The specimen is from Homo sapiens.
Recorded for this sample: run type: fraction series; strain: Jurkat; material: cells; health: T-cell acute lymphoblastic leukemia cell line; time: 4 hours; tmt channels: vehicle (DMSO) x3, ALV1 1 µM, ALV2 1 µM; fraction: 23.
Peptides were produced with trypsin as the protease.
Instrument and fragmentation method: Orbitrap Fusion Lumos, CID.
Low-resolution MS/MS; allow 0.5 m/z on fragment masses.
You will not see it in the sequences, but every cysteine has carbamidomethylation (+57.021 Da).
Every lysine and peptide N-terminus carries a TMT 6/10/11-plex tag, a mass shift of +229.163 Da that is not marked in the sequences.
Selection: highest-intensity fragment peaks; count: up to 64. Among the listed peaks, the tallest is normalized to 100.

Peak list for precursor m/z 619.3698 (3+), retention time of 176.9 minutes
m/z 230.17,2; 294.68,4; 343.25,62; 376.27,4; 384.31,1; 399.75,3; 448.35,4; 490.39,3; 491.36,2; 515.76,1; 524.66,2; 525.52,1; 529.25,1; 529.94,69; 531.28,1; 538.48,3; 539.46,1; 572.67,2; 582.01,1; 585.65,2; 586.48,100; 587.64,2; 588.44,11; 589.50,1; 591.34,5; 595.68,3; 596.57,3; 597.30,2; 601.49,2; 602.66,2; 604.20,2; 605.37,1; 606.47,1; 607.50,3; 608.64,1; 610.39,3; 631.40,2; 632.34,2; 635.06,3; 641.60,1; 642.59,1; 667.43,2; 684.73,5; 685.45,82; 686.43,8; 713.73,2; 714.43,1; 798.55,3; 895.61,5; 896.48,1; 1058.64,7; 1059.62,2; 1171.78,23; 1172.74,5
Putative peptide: LPVDLQYLPPDK
Reliability: 0.99
Modified residues: only the fixed ones | Calculated monoisotopic mass: 1855.0861 Da | Bond coverage: 6 of 11 | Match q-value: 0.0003 | Protein: Protein HGH1 homolog (HGH1, Q9BTY7) | Position in protein: 266-277 | Species: Homo sapiens | Observed mass: 1855.088 Da
Peaks accounted for: y1 +K = 376.27; y3 +PD = 588.44; y3++ = 294.68; y4 +P = 685.45; y5 +L = 798.55; y5++ = 399.75; b1 +L = 343.25; b6 = 895.61; b6++ = 448.35; b7 +Y = 1058.64; b7++ = 529.94; b8 +L = 1171.78; b8++ = 586.48; b9++ +P = 635.06; y3 13C = 589.50; y4 13C = 686.43; b6 13C = 896.48; b7 13C = 1059.62; b8 13C = 1172.74